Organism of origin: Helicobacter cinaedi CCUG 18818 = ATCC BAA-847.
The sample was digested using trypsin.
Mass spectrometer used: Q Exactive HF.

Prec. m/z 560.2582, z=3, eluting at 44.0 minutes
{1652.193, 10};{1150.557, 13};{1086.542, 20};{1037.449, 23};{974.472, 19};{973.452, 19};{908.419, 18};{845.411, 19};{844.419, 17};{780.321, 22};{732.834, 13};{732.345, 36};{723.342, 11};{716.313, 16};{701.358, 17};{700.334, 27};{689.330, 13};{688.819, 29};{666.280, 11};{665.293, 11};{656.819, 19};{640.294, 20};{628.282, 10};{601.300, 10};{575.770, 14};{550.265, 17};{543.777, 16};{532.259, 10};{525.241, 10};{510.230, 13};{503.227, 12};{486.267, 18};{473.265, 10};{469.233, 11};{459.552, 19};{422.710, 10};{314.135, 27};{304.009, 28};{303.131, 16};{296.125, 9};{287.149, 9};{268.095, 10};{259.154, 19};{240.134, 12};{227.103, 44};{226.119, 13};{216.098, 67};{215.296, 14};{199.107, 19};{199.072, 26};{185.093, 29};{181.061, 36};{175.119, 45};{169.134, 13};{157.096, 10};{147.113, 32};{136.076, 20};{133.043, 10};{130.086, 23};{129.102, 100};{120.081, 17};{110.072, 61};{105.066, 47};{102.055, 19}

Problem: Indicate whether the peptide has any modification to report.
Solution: Yes, the peptide bears oxidation on M11.

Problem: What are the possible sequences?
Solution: SQSPEIEKDDM(+15.99)IDR (0.99)

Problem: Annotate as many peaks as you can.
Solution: 102.055 -> imm(E); 175.119 -> y1; 199.072 -> b2-NH3; 216.098 -> b2; 296.125 -> int SPE-H2O; 303.131 -> b3; 314.135 -> int SPE; 459.552 -> y11+++; 486.267 -> y4-CH4SO; 510.230 -> y8-H2O++; 532.259 -> y4-H2O; 543.777 -> y9-CH4SO++; 550.265 -> y4; 575.770 -> y9++; 640.294 -> y10++; 656.819 -> y11-CH4SO++; 665.293 -> y5; 688.819 -> y11++; 700.334 -> y12-CH4SO++; 723.342 -> y12-H2O++; 732.345 -> y12++; 780.321 -> y6; 844.419 -> y7-CH4SO; 908.419 -> y7; 973.452 -> y8-CH4SO; 1037.449 -> y8; 1086.542 -> y9-CH4SO; 1150.557 -> y9